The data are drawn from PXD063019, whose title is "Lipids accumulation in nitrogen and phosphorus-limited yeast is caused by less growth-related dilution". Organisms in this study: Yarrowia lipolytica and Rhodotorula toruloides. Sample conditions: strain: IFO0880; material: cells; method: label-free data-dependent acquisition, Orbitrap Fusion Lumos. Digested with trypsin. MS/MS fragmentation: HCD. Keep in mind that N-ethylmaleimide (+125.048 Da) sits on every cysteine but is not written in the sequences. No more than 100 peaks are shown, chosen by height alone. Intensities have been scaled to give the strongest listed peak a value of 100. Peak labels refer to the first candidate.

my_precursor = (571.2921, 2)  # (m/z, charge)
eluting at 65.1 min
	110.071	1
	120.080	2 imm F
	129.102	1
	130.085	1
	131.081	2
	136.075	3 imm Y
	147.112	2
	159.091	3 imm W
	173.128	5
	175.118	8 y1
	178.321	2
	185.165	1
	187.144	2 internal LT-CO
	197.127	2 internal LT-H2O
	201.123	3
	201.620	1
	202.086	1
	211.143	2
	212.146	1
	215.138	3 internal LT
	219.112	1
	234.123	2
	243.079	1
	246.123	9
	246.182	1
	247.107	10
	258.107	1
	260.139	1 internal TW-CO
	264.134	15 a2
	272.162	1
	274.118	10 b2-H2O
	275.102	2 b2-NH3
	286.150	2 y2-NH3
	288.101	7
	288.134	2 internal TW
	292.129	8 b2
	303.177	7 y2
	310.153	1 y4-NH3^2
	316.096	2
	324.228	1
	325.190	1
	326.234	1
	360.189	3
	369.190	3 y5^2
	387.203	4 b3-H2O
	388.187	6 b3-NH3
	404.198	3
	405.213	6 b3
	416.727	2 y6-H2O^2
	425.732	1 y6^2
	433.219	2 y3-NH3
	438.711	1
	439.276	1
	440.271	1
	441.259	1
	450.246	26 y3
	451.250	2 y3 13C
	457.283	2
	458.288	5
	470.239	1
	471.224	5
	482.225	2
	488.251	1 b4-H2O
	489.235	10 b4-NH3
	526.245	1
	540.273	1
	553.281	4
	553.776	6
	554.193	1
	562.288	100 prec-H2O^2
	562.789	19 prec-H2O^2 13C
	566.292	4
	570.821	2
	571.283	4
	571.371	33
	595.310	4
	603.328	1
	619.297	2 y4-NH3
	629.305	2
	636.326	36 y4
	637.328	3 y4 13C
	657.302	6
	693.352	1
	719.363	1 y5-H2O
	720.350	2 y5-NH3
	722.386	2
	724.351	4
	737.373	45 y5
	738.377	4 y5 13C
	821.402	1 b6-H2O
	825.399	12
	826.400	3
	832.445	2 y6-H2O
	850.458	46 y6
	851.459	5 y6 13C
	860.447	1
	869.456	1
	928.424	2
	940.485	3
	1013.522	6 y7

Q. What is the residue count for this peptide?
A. The peptide is 8 residues long.

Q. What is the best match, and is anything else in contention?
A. QYLTWFQR (99%)

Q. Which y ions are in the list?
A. y1, y2, y3, y4, y5, y6 and y7.

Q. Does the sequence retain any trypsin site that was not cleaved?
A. No.

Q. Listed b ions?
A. b2 and b3.

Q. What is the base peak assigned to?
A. You are looking at prec-H2O^2 at m/z 562.288, which corresponds to the whole peptide after loss of water.